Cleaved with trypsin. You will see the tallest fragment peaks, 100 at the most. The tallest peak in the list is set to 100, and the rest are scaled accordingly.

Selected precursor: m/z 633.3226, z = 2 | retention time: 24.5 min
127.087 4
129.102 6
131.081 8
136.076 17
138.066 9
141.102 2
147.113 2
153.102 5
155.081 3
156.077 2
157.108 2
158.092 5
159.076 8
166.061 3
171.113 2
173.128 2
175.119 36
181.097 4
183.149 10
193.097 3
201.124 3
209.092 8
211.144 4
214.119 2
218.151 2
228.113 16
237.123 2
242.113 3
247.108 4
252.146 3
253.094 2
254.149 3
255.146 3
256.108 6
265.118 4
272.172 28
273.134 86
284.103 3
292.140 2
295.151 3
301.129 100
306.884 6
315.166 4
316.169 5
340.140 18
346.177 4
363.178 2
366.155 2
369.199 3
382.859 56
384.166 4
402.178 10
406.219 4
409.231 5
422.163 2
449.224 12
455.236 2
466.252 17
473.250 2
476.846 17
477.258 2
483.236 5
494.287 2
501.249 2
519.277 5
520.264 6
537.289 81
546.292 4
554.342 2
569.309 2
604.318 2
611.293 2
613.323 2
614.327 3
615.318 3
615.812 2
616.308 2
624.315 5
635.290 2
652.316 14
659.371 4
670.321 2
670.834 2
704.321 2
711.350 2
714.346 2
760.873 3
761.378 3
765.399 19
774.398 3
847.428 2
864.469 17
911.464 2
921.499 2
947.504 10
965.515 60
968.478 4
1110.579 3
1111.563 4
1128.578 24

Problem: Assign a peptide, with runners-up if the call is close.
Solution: HYTVIDAPGHR (0.99)

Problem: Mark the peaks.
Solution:
m/z 127.087: int(PG-28)
m/z 136.076: Imm-Y
m/z 155.081: int(PG)
m/z 157.108: y1-18
m/z 158.092: y1-17
m/z 173.128: int(TV-28)
m/z 175.119: y1
m/z 201.124: int(TV)
m/z 237.123: int(YT-28)
m/z 247.108: int(YT-18)
m/z 265.118: int(YT)
m/z 273.134: a2
m/z 292.140: int(PGH)
m/z 295.151: y2-17
m/z 301.129: b2
m/z 363.178: int(APGH)
m/z 369.199: y3
m/z 384.166: b3-18
m/z 402.178: b3
m/z 449.224: b8(2+)
m/z 466.252: y4
m/z 473.250: a4
m/z 483.236: b4-18
m/z 501.249: b4
m/z 520.264: y5-17
m/z 537.289: y5
m/z 614.327: b5
m/z 624.315: prec-18(2+)
m/z 635.290: y6-17
m/z 652.316: y6
m/z 711.350: b6-18
m/z 765.399: y7
m/z 864.469: y8
m/z 947.504: y9-18
m/z 965.515: y9
m/z 1128.578: y10

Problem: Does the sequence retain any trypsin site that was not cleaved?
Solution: Missed cleavages: none.

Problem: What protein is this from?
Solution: Elongation factor 1 alpha long form (PTSG_02256, F2U1N5, Salpingoeca rosetta), residues 86 to 96.

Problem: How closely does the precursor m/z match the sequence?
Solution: The theoretical m/z is 633.3229, which gives an error of -0.5 ppm.